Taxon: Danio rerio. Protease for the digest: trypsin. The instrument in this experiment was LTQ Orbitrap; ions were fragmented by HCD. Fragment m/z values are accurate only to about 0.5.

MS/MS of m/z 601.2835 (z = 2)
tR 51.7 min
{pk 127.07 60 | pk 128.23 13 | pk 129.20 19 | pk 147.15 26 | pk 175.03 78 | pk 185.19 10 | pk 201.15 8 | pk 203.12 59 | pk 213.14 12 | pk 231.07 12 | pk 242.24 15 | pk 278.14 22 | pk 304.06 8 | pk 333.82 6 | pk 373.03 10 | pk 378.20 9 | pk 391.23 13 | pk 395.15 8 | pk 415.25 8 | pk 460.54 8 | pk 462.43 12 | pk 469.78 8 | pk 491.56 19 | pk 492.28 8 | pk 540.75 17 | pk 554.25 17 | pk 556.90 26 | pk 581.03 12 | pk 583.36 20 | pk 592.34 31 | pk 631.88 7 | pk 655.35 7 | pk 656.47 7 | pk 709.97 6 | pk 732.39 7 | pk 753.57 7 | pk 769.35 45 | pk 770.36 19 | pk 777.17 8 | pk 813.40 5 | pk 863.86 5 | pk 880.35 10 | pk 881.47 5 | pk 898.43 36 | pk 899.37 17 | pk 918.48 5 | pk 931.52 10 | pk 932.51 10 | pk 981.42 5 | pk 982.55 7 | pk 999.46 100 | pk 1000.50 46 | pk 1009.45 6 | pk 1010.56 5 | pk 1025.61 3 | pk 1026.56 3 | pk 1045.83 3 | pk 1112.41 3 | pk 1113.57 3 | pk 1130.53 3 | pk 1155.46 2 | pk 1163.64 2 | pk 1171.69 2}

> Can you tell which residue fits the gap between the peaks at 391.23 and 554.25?
The gap is 163.02, which matches tyrosine (Y), residue mass 163.06.

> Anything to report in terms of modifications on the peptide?
No modification to report.

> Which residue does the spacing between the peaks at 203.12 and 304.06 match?
Delta = 100.94; match: threonine (T) (residue mass 101.05).

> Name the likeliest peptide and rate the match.
AMTENTYLMK
P(correct): 99%

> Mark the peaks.
999.46,y8+
175.03,a2+
203.12,b2+
1000.50,y8+ iso1
769.35,y6+
898.43,y7+
592.34,p-H2O++
147.15,y1+
556.90,y9-H2O++
278.14,y2+
770.36,y6+ iso1
899.37,y7+ iso1
554.25,y4+
391.23,y3+
185.19,b2-H2O+
880.35,y7-H2O+
304.06,b3+
415.25,b4-H2O+
655.35,y5+
982.55,y8-NH3+
981.42,y8-H2O+
1112.41,y9-H2O+
1130.53,y9+

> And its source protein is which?
Vitellogenin 6 precursor (vtg6, A0A8M1NG90), residues 73 to 82; the same sequence is also encoded elsewhere (other genes: 2).